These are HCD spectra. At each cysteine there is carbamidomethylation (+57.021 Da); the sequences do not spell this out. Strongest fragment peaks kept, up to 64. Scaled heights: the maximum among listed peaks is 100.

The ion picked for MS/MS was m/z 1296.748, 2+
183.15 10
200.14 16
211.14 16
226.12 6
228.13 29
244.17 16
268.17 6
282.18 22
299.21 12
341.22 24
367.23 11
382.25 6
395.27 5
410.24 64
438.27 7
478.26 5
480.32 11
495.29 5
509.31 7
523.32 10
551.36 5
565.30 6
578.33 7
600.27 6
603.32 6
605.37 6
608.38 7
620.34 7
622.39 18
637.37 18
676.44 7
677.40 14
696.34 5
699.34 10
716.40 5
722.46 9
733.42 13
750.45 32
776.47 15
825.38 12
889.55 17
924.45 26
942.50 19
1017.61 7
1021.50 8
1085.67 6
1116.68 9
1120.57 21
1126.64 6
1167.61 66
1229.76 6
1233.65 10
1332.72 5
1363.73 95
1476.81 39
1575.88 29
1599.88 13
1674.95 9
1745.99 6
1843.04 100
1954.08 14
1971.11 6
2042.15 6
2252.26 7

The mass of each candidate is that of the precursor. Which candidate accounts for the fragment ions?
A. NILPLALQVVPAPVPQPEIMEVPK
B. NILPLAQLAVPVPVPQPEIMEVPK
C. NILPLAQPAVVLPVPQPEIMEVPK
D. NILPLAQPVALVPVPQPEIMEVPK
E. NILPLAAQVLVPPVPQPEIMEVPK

The answer is C.

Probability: 0.99
Annotated peaks:
183.15: internal-LP-28
200.14: a2
211.14: internal-LP
226.12: internal-QP
228.13: b2
244.17: y2
268.17: internal-PAV
282.18: internal-PLA
341.22: b3
367.23: internal-PAVV
395.27: internal-LPLA
410.24: internal-PLAQ
438.27: b4
480.32: internal-PAVVL
551.36: b5
565.30: internal-PQPEI
578.33: internal-PLAQPA
600.27: internal-PEIME
603.32: y5
605.37: b6-17
622.39: b6
696.34: internal-PQPEIM
699.34: internal-PEIMEV
716.40: y6
722.46: a7
733.42: b7-17
750.45: b7
942.50: y8
1017.61: b10
1116.68: b11
1126.64: y21^2
1167.61: y10
1229.76: b12
1363.73: y12
1476.81: y13
1575.88: y14
1674.95: y15
1745.99: y16
1843.04: y17
1954.08: y18-17
1971.11: y18
2042.15: y19
2252.26: y21